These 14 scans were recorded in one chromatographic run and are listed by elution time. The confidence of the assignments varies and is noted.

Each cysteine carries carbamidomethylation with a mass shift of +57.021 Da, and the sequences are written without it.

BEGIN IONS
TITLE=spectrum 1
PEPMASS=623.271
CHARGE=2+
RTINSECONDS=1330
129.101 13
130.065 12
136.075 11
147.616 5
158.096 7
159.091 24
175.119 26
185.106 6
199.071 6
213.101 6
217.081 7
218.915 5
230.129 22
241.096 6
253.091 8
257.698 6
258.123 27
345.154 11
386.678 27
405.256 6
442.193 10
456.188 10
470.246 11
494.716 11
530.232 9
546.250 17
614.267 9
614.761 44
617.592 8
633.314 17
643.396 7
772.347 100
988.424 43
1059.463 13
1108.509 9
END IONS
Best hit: WASEPEHD(-18.01)HR
Chance of being right: 0.85
Modified residues: dehydration on D8
Share of listed intensity explained: 75%
Peak annotations: [(159.09, "imm. W"), (175.12, "y1+"), (199.07, "int(SE-H2O)"), (217.08, "int(SE)"), (230.13, "a2+"), (258.12, "b2+"), (345.15, "b3+"), (386.68, "y6++"), (442.19, "y7-H2O++"), (456.19, "b4-H2O+"), (494.72, "y8++"), (530.23, "y9++"), (546.25, "y4+"), (614.27, "prec-H2O++"), (614.76, "prec-NH3++"), (772.35, "y6+"), (988.42, "y8+"), (1059.46, "y9+")]

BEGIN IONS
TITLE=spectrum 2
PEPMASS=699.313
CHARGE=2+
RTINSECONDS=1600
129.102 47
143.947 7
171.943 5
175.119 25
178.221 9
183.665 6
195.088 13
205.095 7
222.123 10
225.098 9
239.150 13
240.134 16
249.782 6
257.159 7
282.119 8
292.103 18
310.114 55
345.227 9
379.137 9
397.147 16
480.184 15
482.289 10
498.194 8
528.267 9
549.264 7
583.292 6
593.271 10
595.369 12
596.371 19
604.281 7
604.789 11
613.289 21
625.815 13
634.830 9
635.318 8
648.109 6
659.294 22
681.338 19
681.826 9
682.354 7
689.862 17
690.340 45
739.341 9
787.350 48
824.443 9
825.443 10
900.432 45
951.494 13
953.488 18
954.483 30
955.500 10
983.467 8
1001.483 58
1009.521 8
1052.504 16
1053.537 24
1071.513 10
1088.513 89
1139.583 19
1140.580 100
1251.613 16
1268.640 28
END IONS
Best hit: DGHSTLQMD(-18.01)GAQR
Chance of being right: 0.85
Modified residues: dehydration on D9
Share of listed intensity explained: 43%
Peak annotations: [(175.12, "y1+"), (195.09, "int(GH)"), (225.10, "int(HS)"), (282.12, "a3+"), (292.10, "b3-H2O+"), (310.11, "b3+"), (379.14, "b4-H2O+"), (397.15, "b4+"), (480.18, "b5-H2O+"), (498.19, "b5+"), (593.27, "b6-H2O+"), (604.28, "y11-H2O++"), (613.29, "y11++"), (659.29, "y6+"), (739.34, "b7+"), (787.35, "y7+"), (900.43, "y8+"), (983.47, "y9-H2O+"), (1001.48, "y9+"), (1088.51, "y10+")]

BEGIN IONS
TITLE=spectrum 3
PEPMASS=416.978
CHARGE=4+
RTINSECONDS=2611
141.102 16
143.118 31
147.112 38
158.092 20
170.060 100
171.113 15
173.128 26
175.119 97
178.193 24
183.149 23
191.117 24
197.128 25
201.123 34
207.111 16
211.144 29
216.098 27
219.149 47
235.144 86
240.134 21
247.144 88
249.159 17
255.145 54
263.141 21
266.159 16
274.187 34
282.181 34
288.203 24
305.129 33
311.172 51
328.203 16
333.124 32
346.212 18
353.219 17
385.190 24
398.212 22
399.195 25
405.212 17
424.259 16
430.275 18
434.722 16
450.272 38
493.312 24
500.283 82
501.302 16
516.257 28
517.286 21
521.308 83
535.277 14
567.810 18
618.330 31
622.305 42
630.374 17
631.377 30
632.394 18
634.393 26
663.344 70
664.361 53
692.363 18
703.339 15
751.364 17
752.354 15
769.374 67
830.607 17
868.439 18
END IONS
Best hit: (-18.01)-EKPLALYVFSHNHK
Chance of being right: 0.50
Peak annotations: [(147.11, "y1+"), (240.13, "b2+"), (266.16, "y2-H2O+"), (282.18, "int(PLA)"), (385.19, "y6++"), (398.21, "y3+"), (434.72, "y7++"), (450.27, "b4+"), (493.31, "a5+"), (516.26, "y8++"), (521.31, "b5+"), (535.28, "y4+"), (622.31, "y5+"), (634.39, "b6+"), (751.36, "y6-H2O+"), (752.35, "y6-NH3+"), (769.37, "y6+"), (868.44, "y7+")]

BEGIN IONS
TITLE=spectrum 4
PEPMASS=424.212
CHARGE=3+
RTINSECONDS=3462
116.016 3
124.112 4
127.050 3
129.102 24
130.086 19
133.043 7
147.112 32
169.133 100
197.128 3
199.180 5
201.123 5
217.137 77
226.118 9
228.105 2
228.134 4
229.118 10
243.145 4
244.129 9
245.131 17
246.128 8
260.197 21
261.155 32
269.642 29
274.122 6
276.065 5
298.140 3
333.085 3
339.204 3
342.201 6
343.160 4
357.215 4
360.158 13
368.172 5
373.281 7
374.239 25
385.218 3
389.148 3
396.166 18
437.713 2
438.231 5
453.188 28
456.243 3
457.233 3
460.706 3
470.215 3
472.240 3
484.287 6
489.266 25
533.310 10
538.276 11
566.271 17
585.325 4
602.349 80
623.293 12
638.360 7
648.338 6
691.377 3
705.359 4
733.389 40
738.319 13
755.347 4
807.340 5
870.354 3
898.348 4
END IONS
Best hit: (-18.01)-EFHGLGDCIIK
Chance of being right: 0.70
Peak annotations: [(129.10, "y1-H2O+"), (130.09, "y1-NH3+"), (133.04, "imm. C(cam)"), (147.11, "y1+"), (228.13, "int(GLG)"), (260.20, "y2+"), (333.09, "int(GDC)"), (343.16, "int(GLGD)"), (368.17, "a3+"), (373.28, "y3+"), (389.15, "int(DCI)"), (396.17, "b3+"), (438.23, "y8++"), (453.19, "b4+"), (533.31, "y4+"), (538.28, "a5+"), (566.27, "b5+"), (623.29, "b6+"), (648.34, "y5+"), (705.36, "y6+"), (738.32, "b7+"), (870.35, "a8+"), (898.35, "b8+")]

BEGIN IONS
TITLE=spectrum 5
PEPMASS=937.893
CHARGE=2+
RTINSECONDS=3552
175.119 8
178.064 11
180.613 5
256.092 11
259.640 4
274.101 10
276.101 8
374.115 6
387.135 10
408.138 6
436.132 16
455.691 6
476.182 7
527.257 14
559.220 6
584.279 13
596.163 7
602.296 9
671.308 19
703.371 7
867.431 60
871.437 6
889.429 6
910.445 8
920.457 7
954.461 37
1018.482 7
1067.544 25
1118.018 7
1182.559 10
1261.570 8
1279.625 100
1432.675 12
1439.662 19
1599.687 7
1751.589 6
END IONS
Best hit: SGMCCPDLSPVSGPGTD(-18.01)R
Chance of being right: 0.65
Lower-ranked matches: SGMCCPDLSPVSGPGT(-18.01)DR (prob. 0.20)
The peaks do not settle the modification site.
Peak annotations for the leading candidate: [(175.12, "y1+"), (256.09, "int(GTD(-18.01))"), (276.10, "b3+"), (408.14, "a4+"), (436.13, "b4+"), (527.26, "y5+"), (584.28, "y6+"), (596.16, "b5+"), (671.31, "y7+"), (867.43, "y9+"), (954.46, "y10+"), (1067.54, "y11+"), (1279.63, "y13+"), (1439.66, "y14+"), (1599.69, "y15+")]

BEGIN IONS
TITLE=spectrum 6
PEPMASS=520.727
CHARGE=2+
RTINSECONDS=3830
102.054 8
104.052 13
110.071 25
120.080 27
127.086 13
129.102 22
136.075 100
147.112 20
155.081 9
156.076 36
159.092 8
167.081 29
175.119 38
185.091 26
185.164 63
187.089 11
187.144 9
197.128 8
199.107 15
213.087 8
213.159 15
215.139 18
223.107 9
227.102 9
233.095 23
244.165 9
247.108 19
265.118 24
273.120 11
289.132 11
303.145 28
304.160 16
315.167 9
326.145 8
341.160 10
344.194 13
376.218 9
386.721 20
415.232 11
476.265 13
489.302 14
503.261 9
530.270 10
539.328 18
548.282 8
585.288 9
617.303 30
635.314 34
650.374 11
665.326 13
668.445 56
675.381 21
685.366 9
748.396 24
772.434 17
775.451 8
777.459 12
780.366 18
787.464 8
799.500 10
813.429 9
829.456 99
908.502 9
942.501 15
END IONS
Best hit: EMYSNIFH
Chance of being right: 0.85
Modified residues: none
Share of listed intensity explained: 26%
Termini: one end was not made by the enzyme
Peak annotations: [(102.05, "a1+"), (104.05, "imm. M"), (110.07, "imm. H"), (120.08, "imm. F"), (136.08, "imm. Y"), (156.08, "y1+"), (233.10, "a2+"), (303.15, "y2+"), (315.17, "int(SNI)"), (530.27, "y4+"), (617.30, "y5+"), (780.37, "y6+")]

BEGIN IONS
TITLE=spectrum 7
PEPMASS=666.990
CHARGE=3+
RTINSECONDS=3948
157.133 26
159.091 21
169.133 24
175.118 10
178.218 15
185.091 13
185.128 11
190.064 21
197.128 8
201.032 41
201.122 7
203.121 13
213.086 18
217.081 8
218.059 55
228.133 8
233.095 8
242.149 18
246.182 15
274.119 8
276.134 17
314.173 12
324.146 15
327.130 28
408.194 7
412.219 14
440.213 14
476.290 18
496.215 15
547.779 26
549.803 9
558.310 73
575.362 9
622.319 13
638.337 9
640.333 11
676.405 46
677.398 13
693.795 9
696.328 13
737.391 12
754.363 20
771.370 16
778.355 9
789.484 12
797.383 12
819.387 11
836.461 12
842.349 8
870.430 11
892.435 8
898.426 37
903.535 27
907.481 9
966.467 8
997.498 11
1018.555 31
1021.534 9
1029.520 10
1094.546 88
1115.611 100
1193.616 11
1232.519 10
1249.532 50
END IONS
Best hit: GCFQAEIVPVTTTVHD(-18.01)DK
Chance of being right: 0.20
Lower-ranked matches: GCFQAEIVPVTTTVHDD(-18.01)K (prob. 0.20)
The peaks do not settle the modification site.
Peak annotations for the leading candidate: [(190.06, "a2+"), (218.06, "b2+"), (314.17, "int(AEI)"), (496.22, "y4+"), (547.78, "y10++"), (696.33, "y6+"), (797.38, "y7+"), (898.43, "y8+"), (997.50, "y9+"), (1094.55, "y10+"), (1193.62, "y11+")]

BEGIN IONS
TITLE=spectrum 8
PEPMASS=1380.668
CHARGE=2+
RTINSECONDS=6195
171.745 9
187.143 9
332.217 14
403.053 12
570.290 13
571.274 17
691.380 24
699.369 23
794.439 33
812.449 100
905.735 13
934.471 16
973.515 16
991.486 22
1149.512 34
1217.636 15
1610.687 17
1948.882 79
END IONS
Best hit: VLEDNKLP(+15.99)GAICSLTCGGAD(-18.01)IGTAMAK
Chance of being right: 0.15
Lower-ranked matches: VLEDNKLPGAICSLTCGGAD(-18.01)IGTAM(+15.99)AK (prob. 0.15); VLEDNKLPGAICSLTCGGADIGT(-18.01)AM(+15.99)AK (prob. 0.05)
The peaks do not settle the modification site.
Peak annotations for the leading candidate: [(571.27, "b5+"), (691.38, "y7+"), (699.37, "b6+"), (794.44, "b7-H2O+"), (812.45, "b7+"), (1948.88, "y20+")]

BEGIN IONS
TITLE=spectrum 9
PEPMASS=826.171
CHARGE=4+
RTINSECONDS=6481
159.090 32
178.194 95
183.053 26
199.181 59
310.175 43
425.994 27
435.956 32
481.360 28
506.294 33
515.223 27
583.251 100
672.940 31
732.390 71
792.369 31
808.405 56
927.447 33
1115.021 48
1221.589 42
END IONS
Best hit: AQGHGAKGDNVYEFHLEFLDLVKPEPVYK picked at isotope +1
Chance of being right: 0.60
Peak annotations: [(310.18, "y2+"), (506.29, "y4+"), (732.39, "y6+"), (1115.02, "b20++")]

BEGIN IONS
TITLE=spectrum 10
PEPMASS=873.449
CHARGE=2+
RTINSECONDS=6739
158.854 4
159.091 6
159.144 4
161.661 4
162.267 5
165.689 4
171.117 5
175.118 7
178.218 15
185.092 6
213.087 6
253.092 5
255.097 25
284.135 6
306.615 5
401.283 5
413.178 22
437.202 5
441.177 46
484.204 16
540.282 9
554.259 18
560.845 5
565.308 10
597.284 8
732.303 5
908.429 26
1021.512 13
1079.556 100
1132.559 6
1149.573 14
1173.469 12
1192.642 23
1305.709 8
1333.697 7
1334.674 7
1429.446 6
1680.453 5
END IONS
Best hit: (+27.99)-EPWLLPSQHNDIIR
Chance of being right: 0.40
Peak annotations: [(159.09, "imm. W"), (175.12, "y1+"), (185.09, "int(PS)"), (255.10, "b2+"), (401.28, "y3+"), (413.18, "a3+"), (441.18, "b3+"), (540.28, "y9++"), (554.26, "b4+"), (1079.56, "y9+"), (1192.64, "y10+"), (1305.71, "y11+")]

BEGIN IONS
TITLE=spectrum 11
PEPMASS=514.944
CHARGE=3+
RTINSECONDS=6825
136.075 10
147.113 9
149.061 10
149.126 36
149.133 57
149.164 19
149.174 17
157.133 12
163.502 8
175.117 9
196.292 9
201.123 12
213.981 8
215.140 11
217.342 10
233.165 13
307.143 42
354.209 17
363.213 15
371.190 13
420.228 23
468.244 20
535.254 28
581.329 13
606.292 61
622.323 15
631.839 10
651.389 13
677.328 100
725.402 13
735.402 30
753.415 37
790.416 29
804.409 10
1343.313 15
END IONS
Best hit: (-18.01)-EKDILTAIAADLCK
Chance of being right: 0.60
Peak annotations: [(147.11, "y1+"), (215.14, "int(LT)"), (307.14, "y2+"), (371.19, "int(IAAD)"), (420.23, "y3+"), (468.24, "b4+"), (535.25, "y4+"), (581.33, "b5+"), (606.29, "y5+"), (677.33, "y6+"), (735.40, "b7-H2O+"), (753.42, "b7+"), (790.42, "y7+")]

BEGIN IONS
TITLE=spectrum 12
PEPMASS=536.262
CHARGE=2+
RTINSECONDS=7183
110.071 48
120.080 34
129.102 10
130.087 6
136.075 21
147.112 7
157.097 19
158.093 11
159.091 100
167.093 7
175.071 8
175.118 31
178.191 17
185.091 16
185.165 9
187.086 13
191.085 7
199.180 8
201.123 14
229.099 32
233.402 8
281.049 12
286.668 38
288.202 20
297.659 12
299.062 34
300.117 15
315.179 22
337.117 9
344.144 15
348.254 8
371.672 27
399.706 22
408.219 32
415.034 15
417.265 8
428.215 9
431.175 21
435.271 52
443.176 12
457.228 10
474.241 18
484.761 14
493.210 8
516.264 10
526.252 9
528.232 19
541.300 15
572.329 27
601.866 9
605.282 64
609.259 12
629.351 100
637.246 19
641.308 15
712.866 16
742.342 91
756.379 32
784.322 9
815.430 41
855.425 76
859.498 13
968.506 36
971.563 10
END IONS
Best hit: no reliable match

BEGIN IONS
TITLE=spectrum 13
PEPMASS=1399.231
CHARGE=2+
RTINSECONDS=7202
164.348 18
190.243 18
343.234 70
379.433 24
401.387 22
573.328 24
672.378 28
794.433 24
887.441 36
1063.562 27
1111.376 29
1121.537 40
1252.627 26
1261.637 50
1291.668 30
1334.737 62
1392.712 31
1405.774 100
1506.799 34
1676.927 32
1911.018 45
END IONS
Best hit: FKPS(+27.99)YVHSFGLTPNYIVFVETPVK
Chance of being right: 0.30
Peak annotations: [(343.23, "y3+"), (573.33, "y5+"), (887.44, "b7+"), (1063.56, "b18++"), (1121.54, "b9+"), (1252.63, "y22-H2O++"), (1261.64, "y22++"), (1291.67, "b11+"), (1392.71, "b12+"), (1405.77, "y12+"), (1506.80, "y13+"), (1676.93, "y15+"), (1911.02, "y17+")]

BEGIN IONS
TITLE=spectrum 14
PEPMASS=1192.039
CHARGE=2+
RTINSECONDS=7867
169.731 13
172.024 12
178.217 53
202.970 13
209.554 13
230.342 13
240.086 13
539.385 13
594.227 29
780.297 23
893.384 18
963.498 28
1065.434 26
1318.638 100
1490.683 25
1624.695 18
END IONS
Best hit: (-18.01)-ESGHSNWLGDPEEPLTGFSWR
Chance of being right: 0.30
Peak annotations: [(594.23, "b6+"), (780.30, "b7+"), (893.38, "b8+"), (963.50, "y8+"), (1065.43, "b10+"), (1318.64, "y11+"), (1490.68, "y13+")]

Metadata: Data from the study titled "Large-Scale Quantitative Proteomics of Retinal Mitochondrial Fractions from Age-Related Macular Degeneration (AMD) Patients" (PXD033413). Source organism: Homo sapiens. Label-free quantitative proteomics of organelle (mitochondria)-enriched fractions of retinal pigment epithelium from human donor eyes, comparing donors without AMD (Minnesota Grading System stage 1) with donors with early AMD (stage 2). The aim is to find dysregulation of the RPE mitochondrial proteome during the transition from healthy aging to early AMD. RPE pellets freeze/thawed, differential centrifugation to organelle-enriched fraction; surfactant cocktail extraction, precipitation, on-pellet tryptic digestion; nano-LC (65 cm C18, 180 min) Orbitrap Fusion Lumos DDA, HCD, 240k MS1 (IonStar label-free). The sample: material: retinal pigment epithelium, organelle-enriched fraction; clinical group: no AMD (Minnesota Grading System stage 1). Enzyme used for proteolysis: trypsin. Run on Orbitrap Fusion Lumos.